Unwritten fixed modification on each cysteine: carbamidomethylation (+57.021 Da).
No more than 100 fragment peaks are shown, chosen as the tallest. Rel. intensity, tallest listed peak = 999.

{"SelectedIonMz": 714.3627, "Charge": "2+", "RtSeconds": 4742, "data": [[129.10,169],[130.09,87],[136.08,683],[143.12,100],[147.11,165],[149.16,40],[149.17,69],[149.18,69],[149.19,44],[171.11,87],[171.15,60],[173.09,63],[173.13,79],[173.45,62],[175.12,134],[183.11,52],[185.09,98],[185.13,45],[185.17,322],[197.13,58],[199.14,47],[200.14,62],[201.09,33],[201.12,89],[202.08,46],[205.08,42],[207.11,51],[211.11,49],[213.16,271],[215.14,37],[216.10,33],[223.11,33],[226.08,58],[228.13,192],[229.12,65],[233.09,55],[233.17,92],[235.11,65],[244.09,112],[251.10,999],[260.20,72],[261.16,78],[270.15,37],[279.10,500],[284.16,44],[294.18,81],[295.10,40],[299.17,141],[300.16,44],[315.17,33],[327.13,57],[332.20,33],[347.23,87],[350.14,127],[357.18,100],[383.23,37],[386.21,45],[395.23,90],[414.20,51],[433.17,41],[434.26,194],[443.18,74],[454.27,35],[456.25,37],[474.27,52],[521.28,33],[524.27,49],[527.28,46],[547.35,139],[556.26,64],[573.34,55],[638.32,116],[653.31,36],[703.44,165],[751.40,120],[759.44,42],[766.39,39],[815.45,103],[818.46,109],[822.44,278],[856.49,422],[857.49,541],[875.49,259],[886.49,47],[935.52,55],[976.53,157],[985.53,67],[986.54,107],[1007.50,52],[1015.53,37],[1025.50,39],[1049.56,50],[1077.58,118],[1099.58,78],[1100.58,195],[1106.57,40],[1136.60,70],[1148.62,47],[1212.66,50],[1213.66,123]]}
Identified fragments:
- y1+ +K, 147.11
- y2+ +F, 294.18
- y3+ +T, 395.23
- y4+ +E, 524.27
- y5+ +N, 638.32
- y6+ +L, 751.40
- y7+ +A, 822.44
- y8+ +I, 935.52
- y9+ +N, 1049.56
- y10+ +S, 1136.60
- y1-H2O+, 129.10
- y1-NH3+, 130.09
- imm. Y, 136.08
Possible sequences:
- GAYSNIALNETFK, secure
Modifications: none; Monoisotopic mass: 1426.7092 Da; Species: Fusobacterium nucleatum; Stretches of unproven order: G1-Y3
Probably mixed in: DYATTGDGVLSSLK/2 at m/z 713.86, with y2+ 260.20, b2+ 279.10, y3+ 347.23, b3+ 350.14, y4+ 434.26, y5+ 547.35, y7+ 703.44, y8+ 818.46, y9+ 875.49, y10+ 976.53, y11+ 1077.58, y12+ 1148.62

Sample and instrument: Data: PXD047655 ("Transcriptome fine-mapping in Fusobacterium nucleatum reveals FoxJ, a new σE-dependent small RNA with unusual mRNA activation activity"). Sample source (organism): Fusobacterium nucleatum subsp. nucleatum ATCC 23726. The sample: strain: ATCC 23726; material: cells; genome: NZ_CP028109.1. Proteins were cut into peptides with trypsin. Measured on Orbitrap Fusion (HCD).